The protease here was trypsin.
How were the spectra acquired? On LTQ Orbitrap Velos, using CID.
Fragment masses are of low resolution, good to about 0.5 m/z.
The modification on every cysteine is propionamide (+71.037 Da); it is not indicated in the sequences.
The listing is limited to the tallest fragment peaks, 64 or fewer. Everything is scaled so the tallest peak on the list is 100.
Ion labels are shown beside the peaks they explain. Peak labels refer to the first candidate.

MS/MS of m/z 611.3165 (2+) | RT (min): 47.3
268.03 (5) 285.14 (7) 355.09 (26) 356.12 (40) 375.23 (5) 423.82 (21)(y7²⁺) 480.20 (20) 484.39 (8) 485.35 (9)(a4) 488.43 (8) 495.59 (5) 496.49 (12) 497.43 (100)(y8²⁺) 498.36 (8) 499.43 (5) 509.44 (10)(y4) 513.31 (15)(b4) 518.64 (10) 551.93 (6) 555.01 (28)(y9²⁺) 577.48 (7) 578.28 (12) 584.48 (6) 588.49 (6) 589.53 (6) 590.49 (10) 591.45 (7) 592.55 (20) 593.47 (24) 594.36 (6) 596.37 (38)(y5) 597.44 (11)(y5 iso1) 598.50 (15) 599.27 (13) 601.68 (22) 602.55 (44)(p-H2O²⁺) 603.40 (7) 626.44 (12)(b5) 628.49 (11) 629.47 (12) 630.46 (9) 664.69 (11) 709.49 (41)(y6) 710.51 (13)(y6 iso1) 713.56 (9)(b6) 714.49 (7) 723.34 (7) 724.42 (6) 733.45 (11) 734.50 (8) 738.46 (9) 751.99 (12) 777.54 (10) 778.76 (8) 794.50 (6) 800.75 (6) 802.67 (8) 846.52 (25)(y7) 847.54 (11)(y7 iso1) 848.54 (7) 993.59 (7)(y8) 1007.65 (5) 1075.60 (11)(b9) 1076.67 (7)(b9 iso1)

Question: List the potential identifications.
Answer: IDFHLSSFQK
Assignment confidence: high, 99%

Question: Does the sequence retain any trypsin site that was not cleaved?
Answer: None were missed.

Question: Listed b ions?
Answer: b4, b5, b6 and b9.